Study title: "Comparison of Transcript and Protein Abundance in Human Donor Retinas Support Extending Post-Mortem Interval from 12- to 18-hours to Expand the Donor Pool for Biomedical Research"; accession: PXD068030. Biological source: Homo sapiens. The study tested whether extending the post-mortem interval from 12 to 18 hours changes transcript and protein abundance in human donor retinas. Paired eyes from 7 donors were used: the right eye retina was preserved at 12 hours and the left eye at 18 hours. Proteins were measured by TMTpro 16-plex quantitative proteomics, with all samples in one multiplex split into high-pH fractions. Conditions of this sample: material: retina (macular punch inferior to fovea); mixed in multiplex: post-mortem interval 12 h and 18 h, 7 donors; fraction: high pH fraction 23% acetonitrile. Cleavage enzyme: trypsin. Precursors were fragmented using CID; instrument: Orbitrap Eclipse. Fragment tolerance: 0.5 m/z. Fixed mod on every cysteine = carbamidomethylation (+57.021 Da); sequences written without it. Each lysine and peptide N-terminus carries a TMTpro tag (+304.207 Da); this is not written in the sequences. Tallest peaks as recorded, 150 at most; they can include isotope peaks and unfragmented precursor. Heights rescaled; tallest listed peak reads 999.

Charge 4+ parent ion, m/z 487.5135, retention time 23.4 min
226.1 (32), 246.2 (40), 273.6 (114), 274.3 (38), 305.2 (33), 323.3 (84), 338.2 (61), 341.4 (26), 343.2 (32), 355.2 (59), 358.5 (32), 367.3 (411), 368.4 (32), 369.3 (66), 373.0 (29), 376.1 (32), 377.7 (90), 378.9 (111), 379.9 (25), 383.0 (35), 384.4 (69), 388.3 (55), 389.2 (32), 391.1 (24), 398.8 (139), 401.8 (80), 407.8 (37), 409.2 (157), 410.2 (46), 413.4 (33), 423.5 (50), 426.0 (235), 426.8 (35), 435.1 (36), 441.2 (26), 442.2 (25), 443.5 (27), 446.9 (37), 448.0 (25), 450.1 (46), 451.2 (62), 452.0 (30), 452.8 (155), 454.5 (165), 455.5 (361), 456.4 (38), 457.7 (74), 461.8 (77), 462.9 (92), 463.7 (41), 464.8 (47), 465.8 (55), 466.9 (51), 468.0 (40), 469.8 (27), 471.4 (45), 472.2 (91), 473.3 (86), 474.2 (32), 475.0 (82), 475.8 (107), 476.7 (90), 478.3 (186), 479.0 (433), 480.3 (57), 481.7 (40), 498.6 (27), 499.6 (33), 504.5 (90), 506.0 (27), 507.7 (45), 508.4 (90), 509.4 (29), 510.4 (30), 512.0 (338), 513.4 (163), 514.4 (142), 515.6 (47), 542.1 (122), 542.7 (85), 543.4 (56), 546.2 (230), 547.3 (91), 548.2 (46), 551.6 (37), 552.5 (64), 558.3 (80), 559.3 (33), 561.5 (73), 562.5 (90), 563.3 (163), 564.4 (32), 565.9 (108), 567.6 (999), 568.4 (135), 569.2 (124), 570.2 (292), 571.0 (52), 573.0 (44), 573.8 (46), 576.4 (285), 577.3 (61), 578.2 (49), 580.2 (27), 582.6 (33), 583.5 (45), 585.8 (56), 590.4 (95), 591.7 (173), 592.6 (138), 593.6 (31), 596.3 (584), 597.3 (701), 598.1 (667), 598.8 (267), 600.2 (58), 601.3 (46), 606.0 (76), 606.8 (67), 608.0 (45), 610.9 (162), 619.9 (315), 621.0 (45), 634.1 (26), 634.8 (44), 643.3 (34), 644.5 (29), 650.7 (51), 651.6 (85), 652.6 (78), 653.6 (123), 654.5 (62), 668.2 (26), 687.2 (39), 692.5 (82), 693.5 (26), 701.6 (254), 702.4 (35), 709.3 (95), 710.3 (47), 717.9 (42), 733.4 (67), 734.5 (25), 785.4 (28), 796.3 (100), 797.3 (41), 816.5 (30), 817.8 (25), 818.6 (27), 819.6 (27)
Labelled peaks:
246.2	y2 +AR
409.2	y3 +Y
546.2	y4 +H
709.3	y5 +Y
796.3	y6 +S
398.8	y6++
512.0	b4++
576.4	b5++ +E
619.9	b6++ +S
701.6	b7++ +Y
410.2	y3 isotope
547.3	y4 isotope
710.3	y5 isotope
797.3	y6 isotope
Possible identities: {"KGNNESYHYAR": "very high, 99%"}
Modified residues: only the fixed ones | Calculated monoisotopic mass: 1946.0256 Da | Bond coverage: 6 of 10 | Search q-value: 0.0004 | Protein: 1,4-alpha-glucan-branching enzyme (GBE1, Q04446) | Taxon: Homo sapiens | Neutral mass: 1946.025 Da | Residues the ladder does not order: K1-N4, A10-R11